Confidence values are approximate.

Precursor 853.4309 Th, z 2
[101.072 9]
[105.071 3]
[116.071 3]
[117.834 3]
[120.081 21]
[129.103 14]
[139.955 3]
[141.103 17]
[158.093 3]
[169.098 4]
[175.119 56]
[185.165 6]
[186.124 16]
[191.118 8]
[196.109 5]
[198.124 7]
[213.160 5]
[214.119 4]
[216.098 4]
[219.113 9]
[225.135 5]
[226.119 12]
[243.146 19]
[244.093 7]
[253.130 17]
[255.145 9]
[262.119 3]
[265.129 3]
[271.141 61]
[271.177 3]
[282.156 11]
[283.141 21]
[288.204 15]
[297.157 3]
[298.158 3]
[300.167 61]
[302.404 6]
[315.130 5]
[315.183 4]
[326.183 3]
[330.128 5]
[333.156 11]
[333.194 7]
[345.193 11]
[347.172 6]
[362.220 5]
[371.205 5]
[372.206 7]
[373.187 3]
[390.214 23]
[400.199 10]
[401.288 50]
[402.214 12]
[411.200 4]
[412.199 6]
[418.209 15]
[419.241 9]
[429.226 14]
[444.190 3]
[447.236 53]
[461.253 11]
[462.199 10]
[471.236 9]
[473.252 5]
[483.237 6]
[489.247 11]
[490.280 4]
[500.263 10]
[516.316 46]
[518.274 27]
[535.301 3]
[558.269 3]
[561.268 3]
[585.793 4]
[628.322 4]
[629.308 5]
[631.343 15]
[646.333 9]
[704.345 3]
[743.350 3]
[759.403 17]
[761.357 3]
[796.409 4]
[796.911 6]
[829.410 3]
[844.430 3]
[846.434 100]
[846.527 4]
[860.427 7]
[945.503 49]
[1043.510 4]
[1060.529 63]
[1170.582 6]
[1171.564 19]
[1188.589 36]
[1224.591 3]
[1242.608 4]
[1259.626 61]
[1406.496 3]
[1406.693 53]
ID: GK[GG]FAQDVSQDDLIR
Certainty: 0.99
Alternative assignments: none
Theoretical neutral mass: 1704.8431 Da
Error: +2.4 ppm
Intensity explained: 71%
Taxon: Homo sapiens
Neutral mass: 1704.847 Da
Assignments: 175.119 = y1 +R, 288.204 = y2 +I, 401.288 = y3 +L, 516.316 = y4 +D, 631.343 = y5 +D, 759.403 = y6 +Q, 846.434 = y7 +S, 945.503 = y8 +V, 473.252 = y8++, 1060.529 = y9 +D, 1188.589 = y10 +Q, 1259.626 = y11 +A, 1406.693 = y12 +F, 300.167 = b2 +GK[GG], 447.236 = b3 +F, 518.274 = b4 +A, 646.333 = b5 +Q, 761.357 = b6 +D, 860.427 = b7 +V, 158.093 = y1-NH3, 271.177 = y2-NH3, 829.410 = y7-NH3, 1043.510 = y9-NH3, 1170.582 = y10-H2O, 1171.564 = y10-NH3, 585.793 = y10-H2O++, 1242.608 = y11-NH3, 282.156 = b2-H2O, 283.141 = b2-NH3, 429.226 = b3-H2O, 500.263 = b4-H2O, 628.322 = b5-H2O, 629.308 = b5-NH3, 743.350 = b6-H2O, 419.241 = a3, 490.280 = a4, 844.430 = precursor-H2O++, 191.118 = internal FA-CO, 216.098 = internal SQ, 219.113 = internal FA, 244.093 = internal QD, 315.130 = internal AQD, 347.172 = internal FAQ, 362.220 = internal K[GG]F-CO, 390.214 = internal K[GG]F, 461.253 = internal K[GG]FA, 462.199 = internal FAQD, 101.072 = imm Q, 120.081 = imm F

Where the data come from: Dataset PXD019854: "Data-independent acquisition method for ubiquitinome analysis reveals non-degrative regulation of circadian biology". The specimen is from Homo sapiens. Experimental condition: strain: U2OS; material: cells; treatment: MG132 (proteasome inhibitor); dose: 10 µM; time: 4 h; medium: DMEM with 10% fetal bovine serum; extract: diGly (K-ε-GG) antibody enrichment; fraction: pool P2. Protease for the digest: trypsin. These are HCD spectra acquired on Q Exactive.